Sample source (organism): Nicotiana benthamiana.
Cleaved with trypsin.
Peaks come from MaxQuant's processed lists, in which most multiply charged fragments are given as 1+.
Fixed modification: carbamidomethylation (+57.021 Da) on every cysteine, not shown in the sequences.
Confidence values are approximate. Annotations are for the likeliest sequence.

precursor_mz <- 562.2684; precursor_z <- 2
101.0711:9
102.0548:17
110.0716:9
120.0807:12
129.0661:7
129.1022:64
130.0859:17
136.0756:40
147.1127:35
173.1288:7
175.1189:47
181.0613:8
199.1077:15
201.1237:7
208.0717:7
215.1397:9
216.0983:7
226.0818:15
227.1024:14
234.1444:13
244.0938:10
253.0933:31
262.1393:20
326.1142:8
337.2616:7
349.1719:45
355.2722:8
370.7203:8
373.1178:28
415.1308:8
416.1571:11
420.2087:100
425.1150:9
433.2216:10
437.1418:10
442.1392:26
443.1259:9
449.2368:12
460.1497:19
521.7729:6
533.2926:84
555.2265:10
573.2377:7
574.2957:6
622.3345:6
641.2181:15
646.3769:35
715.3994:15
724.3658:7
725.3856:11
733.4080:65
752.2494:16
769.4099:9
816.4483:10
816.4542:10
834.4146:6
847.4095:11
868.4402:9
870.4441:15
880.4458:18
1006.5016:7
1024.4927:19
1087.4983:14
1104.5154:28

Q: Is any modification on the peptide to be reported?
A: Yes, specifically oxidation on M3.

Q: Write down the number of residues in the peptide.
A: A total of 10 residues.

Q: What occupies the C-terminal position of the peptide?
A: K (lysine).

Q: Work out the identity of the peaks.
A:
147.1127,y(1)
262.1393,y(2)
349.1719,y(3)
420.2087,y(4)
533.2926,y(5)
646.3769,y(6)
733.4080,y(7)
880.4458,y(8)
244.0938,b(2)
129.1022,y(1)-18
130.0859,y(1)-17
715.3994,y(7)-18
816.4483,y(8)-64
226.0818,b(2)-18
373.1178,b(3)-18
460.1497,b(4)-18
573.2377,b(5)-18
102.0548,a(1)
216.0983,a(2)
173.1288,internal SL-28
201.1237,internal SL

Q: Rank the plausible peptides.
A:
1) ENM(+15.99)SLIASDK	99%

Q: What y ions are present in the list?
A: y1, y2, y3, y4, y5, y6, y7 and y8.

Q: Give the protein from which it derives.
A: Mediator-associated protein 1-like (LOC104227316, A0A1U7WGR3, Nicotiana sylvestris), residues 377 to 386.

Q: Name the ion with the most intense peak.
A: Assignment for m/z 420.2087: y(4), i.e. the last 4 residues (ASDK), charge 1+.